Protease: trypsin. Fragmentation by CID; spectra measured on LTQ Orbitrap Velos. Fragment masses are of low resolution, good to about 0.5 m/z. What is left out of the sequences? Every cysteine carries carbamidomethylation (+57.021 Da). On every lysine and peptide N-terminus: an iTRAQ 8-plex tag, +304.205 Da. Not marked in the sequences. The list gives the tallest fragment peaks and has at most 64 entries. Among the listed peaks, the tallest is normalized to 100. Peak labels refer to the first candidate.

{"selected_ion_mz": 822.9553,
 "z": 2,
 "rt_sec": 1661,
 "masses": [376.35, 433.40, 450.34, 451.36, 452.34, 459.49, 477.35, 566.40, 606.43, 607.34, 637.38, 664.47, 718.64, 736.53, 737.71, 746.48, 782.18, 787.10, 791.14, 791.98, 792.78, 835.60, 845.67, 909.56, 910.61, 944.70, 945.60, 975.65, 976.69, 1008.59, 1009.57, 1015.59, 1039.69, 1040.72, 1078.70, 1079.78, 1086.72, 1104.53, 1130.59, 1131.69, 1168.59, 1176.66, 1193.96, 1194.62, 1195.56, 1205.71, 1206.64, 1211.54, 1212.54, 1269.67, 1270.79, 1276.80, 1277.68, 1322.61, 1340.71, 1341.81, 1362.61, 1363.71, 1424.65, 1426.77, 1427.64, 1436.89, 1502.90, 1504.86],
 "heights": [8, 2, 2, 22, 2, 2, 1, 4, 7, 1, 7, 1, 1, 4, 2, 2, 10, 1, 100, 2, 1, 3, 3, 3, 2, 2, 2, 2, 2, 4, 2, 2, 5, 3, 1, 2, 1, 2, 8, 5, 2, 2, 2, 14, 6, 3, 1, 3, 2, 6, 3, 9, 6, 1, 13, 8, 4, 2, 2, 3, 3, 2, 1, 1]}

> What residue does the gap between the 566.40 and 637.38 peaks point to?
Spacing 70.98 -> alanine (A), residue mass 71.04.

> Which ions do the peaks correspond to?
b1 376.35
y1-H2O 433.40
y1 451.36
y1 M+1 452.34
y2 566.40
b3 606.43
b3 M+1 607.34
y3 637.38
y4 736.53
y4 M+1 737.71
y5 835.60
b6 909.56
b6 M+1 910.61
b7 1008.59
b7 M+1 1009.57
y7 1039.69
y7 M+1 1040.72
b9-H2O 1176.66
b9 1194.62
b9 M+1 1195.56
y9 1269.67
y9 M+1 1270.79

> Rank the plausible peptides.
ATEGM[Oxidation]VVADK [99%]